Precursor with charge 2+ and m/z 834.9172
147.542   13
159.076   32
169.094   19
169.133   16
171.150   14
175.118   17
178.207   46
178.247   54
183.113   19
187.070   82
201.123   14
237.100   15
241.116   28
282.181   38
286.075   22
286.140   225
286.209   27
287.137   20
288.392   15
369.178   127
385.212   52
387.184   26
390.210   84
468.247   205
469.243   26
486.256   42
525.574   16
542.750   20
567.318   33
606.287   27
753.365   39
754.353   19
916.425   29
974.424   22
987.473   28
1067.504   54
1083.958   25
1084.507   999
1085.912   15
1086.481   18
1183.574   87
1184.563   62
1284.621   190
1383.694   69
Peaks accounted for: 175.118 y1, 390.210 y3, 606.287 y5, 753.365 y6, 916.425 y7, 1084.507 y9, 542.750 y9++, 1183.574 y10, 1284.621 y11, 1383.694 y12, 187.070 b2, 286.140 b3, 385.212 b4, 486.256 b5, 468.247 b5-H2O, 567.318 b6-H2O, 159.076 a2, 183.113 internal-VT-H2O, 201.123 internal-VT
Ranking:
* DAVVTVPAYFTDSQR (very high)
Formula: C74H113N19O25
Monoisotopic mass: 1667.8155 Da
Mass error: +2.6 ppm
Backbone bonds with an ion: 10 of 14
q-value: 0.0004

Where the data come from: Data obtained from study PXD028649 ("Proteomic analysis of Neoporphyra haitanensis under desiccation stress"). organism=Pyropia haitanensis. The protease here was trypsin. Spectra from Orbitrap Fusion Lumos, fragmentation method HCD.